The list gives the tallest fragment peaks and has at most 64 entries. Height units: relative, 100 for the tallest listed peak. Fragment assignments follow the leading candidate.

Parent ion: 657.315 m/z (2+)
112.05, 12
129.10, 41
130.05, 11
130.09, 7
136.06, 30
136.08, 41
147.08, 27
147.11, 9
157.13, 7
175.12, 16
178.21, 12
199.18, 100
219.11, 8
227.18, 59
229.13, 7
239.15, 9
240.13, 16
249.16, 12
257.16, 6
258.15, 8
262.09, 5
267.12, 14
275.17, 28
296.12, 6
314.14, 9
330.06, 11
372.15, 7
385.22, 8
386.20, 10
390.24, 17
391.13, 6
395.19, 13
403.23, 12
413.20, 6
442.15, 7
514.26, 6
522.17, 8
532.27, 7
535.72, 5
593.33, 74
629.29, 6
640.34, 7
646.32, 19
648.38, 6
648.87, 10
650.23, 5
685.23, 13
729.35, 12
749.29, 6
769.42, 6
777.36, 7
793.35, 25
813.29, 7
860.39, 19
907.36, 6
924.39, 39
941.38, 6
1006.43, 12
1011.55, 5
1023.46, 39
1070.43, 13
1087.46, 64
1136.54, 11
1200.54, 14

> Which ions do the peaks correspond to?
* 130.05 = y1-NH3
* 136.08 = immonium Y
* 147.08 = y1
* 199.18 = a2
* 227.18 = b2
* 257.16 = y2-H2O
* 258.15 = y2-NH3
* 262.09 = int. M(+15.99)N
* 275.17 = y2
* 372.15 = int. NEQ
* 385.22 = y3-H2O
* 386.20 = y3-NH3
* 390.24 = b3
* 391.13 = int. M(+15.99)NE
* 403.23 = y3
* 442.15 = int. YMM(+15.99)
* 514.26 = y4-H2O
* 522.17 = int. MM(+15.99)NE
* 532.27 = y4
* 535.72 = y8-NH3 2+
* 629.29 = y5-NH3
* 646.32 = y5
* 729.35 = y6-CH4SO
* 793.35 = y6
* 860.39 = y7-CH4SO
* 907.36 = y7-NH3
* 924.39 = y7
* 1023.46 = y8-CH4SO
* 1070.43 = y8-NH3
* 1087.46 = y8
* 1136.54 = y9-CH4SO
* 1200.54 = y9

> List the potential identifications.
ILYMM(+15.99)NEQKQ (confidence 0.90); or ILYM(+15.99)MNEQKQ (confidence 0.10)